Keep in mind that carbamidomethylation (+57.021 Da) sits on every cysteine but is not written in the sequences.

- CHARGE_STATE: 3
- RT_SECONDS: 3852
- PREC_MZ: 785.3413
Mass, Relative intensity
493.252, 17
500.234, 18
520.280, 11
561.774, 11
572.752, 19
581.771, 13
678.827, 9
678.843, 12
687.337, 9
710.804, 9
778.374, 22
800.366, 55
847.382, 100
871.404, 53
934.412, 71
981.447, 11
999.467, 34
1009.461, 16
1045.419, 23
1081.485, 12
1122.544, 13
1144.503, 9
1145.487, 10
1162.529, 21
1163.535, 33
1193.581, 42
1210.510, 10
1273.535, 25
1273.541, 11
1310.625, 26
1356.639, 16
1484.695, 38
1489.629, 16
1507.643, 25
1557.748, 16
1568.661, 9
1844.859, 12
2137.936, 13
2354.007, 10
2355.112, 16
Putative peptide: TDENADHYVVEFSPDDPEFK (probable, 90%)
Modifications: none; Molecular formula: C104H144N24O39; Monoisotopic mass: 2353.0023 Da; Mass error: -0.1 ppm; Matched intensity: 39%; Bonds covered: 7 of 19; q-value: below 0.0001
Fragment ions: 520.280 y4, 572.752 b10²⁺, 710.804 b12²⁺, 847.382 y7, 934.412 y8, 1045.419 b9, 1081.485 y9, 1144.503 b10, 1210.510 y10, 1273.535 b11, 1489.629 b13-H2O, 1507.643 b13, 2137.936 y18, 2354.007 precursor
Probably co-isolated: KPYETFGGEIAYQAGSYGFNR, 3+, precursor 785.70. Ions: 493.252 y4, 800.366 y7, 871.404 y8, 999.467 y9, 1009.461 b9, 1122.544 b10, 1162.529 y10, 1193.581 b11

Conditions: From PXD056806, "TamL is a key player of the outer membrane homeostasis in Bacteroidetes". organism=Flavobacterium johnsoniae. The study asks what the TamA-like lipoprotein TamL does in the Bacteroidota Flavobacterium johnsoniae, using an IPTG-controlled TamL depletion strain. Cells were grown with IPTG (TamL expressed) or without it (TamL depleted), and outer membrane fractions and outer membrane vesicles were compared by label-free proteomics, with lipidomics and pull-downs as further analyses. Sample details: medium: CYE medium. Protease for the digest: trypsin. MS instrument: timsTOF Pro.